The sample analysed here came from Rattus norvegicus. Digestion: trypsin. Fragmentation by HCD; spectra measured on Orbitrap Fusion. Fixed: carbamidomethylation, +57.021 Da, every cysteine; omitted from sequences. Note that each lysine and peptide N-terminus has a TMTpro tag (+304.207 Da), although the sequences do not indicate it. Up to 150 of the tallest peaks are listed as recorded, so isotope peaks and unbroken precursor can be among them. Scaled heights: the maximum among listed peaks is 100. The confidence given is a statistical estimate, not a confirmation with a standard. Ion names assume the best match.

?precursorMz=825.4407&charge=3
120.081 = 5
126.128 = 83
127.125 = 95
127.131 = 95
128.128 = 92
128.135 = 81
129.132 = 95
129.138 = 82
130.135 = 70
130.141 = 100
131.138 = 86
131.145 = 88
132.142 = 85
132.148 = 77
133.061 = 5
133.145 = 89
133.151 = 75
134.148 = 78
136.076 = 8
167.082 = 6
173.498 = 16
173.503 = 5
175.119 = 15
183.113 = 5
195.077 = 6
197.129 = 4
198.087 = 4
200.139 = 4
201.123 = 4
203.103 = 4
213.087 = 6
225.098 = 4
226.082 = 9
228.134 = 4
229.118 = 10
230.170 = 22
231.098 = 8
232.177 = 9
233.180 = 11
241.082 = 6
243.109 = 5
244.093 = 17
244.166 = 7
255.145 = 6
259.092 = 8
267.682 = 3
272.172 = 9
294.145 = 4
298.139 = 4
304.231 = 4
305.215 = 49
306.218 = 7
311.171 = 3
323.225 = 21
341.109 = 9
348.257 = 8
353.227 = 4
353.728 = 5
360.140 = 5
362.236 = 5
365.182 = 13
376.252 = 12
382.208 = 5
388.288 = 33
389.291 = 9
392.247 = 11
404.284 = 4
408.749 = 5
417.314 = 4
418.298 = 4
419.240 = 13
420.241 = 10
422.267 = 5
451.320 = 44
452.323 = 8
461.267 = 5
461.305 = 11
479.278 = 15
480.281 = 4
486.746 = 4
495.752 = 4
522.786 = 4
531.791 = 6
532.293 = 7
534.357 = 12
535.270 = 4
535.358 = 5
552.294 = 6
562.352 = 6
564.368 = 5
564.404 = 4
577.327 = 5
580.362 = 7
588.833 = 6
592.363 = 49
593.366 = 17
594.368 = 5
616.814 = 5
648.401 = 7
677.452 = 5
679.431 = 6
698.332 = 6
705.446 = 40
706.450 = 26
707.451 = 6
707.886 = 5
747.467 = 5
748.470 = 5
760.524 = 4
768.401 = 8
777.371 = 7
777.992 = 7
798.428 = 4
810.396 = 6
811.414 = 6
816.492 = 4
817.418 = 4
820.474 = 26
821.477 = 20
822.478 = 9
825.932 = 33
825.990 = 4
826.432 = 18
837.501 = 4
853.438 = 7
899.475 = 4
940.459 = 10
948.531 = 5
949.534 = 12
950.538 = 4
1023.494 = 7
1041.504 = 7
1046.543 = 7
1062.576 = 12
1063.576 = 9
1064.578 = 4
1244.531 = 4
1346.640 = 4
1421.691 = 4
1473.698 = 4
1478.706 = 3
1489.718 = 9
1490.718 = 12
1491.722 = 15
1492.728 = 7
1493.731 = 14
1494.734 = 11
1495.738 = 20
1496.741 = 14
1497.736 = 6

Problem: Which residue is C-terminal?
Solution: Lysine, K.

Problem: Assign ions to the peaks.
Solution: y1 = 451.32, b1 = 392.25, b2 = 479.28, b3 = 592.36, b4 = 705.45, b5 = 820.47, b6 = 948.53, b7 = 1062.58, y2-CH4SO = 534.36, y3-CH4SO = 648.40, y4-CH4SO = 747.47, b2-H2O = 461.27, a3 = 564.37, a4 = 677.45, int(TEE) = 360.14, whole tag = 305.22, reporter ion = 126.13, reporter ion = 127.13, reporter ion = 127.13, reporter ion = 128.13, reporter ion = 128.14, reporter ion = 129.13, reporter ion = 129.14, reporter ion = 130.14, reporter ion = 130.14, reporter ion = 131.14, reporter ion = 131.15, reporter ion = 132.14, reporter ion = 132.15, reporter ion = 133.15, reporter ion = 133.15, reporter ion = 134.15, whole tag isotope = 306.22, y1 isotope = 452.32, b2 isotope = 480.28, y2-CH4SO isotope = 535.36, b3 isotope = 593.37, b3 2nd isotope = 594.37, b4 isotope = 706.45, b4 2nd isotope = 707.45, b5 isotope = 821.48, b5 2nd isotope = 822.48, b7 isotope = 1063.58, b7 2nd isotope = 1064.58

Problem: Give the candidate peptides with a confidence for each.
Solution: SSLLDQNLTEEEVNM[+15.9949]K
Probability: 0.90
Other contenders: none

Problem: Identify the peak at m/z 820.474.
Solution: The ion b5 gives the peak at m/z 820.474; it corresponds to the first 5 residues (SSLLD), charge 1+.